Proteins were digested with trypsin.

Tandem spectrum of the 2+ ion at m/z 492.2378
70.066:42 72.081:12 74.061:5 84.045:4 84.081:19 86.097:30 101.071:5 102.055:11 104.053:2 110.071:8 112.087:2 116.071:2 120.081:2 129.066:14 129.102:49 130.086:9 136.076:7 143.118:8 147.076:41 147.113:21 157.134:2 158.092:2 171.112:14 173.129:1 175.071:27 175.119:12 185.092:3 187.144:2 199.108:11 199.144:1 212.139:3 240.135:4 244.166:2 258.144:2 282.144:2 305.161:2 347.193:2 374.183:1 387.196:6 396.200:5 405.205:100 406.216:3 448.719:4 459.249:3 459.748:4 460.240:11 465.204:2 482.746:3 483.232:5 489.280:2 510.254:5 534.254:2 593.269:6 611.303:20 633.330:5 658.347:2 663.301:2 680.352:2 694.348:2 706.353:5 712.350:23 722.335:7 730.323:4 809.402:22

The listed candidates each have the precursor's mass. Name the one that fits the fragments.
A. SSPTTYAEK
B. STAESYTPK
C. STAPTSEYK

SSPTTYAEK, listed as A.

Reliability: confident
Peaks accounted for:
- immonium P, 70.07
- immonium T, 74.06
- immonium E-H2O, 84.05
- immonium K-NH3, 84.08
- immonium E, 102.06
- y1-H2O+, 129.10
- y1-NH3+, 130.09
- immonium Y, 136.08
- a2+, 147.08
- y1+, 147.11
- internal-PT-CO, 171.11
- b2+, 175.07
- internal-SP, 185.09
- internal-PT, 199.11
- y2-H2O+, 258.14
- y3+, 347.19
- y7-H2O++, 396.20
- y7++, 405.21
- y8++, 448.72
- prec-H2O++, 483.23
- y4+, 510.25
- internal-PTTYA, 534.25
- y5+, 611.30
- internal-PTTYAE, 663.30
- y6+, 712.35
- y7+, 809.40